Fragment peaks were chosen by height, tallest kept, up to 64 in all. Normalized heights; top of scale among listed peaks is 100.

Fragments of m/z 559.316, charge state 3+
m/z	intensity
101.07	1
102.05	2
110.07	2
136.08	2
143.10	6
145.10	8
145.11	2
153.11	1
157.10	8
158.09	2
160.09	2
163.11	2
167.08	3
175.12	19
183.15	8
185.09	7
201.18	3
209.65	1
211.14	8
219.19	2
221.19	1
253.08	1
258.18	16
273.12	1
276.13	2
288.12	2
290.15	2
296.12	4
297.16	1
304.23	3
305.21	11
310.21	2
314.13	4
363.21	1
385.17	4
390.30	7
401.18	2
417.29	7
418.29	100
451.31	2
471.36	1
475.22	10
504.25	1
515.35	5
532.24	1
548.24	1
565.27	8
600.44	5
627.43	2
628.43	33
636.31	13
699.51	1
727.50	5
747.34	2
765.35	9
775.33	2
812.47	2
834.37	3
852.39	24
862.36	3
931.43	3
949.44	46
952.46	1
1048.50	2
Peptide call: [+304.2054]-IPIVPSEAFQDR, 99%
PTMs: an iTRAQ 8-plex tag on the N-terminus
Elemental formula: C69[13C]7H122N19[15N]O22
Calculated monoisotopic mass: 1674.9248 Da
Matched intensity: 83%
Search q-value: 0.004
Precursor neutral mass: 1674.926 Da
Annotated peaks:
* 175.12 = y1
* 290.15 = y2
* 565.27 = y4
* 636.31 = y5
* 765.35 = y6
* 852.39 = y7
* 949.44 = y8
* 475.22 = y8^2+
* 1048.50 = y9
* 418.29 = b1
* 515.35 = b2
* 628.43 = b3
* 727.50 = b4
* 158.09 = y1-NH3
* 273.12 = y2-NH3
* 401.18 = y3-NH3
* 548.24 = y4-NH3
* 747.34 = y6-H2O
* 834.37 = y7-H2O
* 931.43 = y8-H2O
* 390.30 = a1
* 600.44 = a3
* 699.51 = a4
* 157.10 = int PS-CO
* 167.08 = int PS-H2O
* 183.15 = int PI-CO
* 185.09 = int PS
* 211.14 = int PI
* 276.13 = int FQ
* 288.12 = int SEA
* 296.12 = int PSE-H2O
* 310.21 = int PIV
* 314.13 = int PSE
* 385.17 = int PSEA
* 532.24 = int PSEAF
* 101.07 = immonium Q
* 102.05 = immonium E
* 305.21 = whole tag

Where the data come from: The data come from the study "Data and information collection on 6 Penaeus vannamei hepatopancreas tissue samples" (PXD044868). The sample under study is from Penaeus vannamei. Digestion of the proteins employed trypsin. MS used: Q Exactive HF.